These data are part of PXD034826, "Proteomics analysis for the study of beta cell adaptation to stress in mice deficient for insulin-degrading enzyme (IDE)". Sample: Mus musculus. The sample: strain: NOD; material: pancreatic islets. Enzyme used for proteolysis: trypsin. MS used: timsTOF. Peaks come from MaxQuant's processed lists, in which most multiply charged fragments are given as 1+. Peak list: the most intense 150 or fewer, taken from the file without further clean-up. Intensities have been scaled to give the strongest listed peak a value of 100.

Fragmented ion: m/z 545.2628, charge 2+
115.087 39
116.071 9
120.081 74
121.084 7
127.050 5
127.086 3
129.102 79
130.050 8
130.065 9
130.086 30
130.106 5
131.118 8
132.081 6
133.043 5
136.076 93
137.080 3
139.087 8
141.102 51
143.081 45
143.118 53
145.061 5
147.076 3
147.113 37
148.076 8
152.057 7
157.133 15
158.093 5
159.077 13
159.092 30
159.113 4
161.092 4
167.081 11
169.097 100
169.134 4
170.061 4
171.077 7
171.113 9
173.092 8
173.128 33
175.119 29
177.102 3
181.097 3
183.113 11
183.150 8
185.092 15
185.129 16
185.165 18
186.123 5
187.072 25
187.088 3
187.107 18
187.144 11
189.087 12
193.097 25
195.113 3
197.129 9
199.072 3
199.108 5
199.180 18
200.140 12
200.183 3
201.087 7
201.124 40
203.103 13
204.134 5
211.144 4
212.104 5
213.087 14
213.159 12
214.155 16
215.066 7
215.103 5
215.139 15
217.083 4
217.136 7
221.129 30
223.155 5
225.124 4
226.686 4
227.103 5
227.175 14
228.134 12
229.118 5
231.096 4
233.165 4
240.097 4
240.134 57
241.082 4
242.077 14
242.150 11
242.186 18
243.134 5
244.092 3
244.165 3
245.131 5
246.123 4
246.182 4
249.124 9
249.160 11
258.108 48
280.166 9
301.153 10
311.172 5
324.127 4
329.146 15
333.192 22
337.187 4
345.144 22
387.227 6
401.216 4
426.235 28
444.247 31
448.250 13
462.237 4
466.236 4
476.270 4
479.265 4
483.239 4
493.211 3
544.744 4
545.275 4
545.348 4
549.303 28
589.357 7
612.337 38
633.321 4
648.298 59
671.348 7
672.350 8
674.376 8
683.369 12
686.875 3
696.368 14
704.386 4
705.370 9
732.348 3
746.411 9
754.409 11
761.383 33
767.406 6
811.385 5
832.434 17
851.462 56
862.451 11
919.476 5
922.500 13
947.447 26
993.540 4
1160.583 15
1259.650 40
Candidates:
* EGAAQLSEER	very low, 25%
* GAEAGSVVDER	very low, 5%
* other	moderate, 70%
Different peptides fit this precursor.
Measured neutral mass: 1088.511 Da
Labelled peaks (top candidate): 175.119 (y1), 633.321 (y5), 761.383 (y6), 187.072 (b2), 258.108 (b3), 329.146 (b4), 158.093 (y1-NH3), 240.097 (b3-H2O), 159.077 (a2), 301.153 (a4)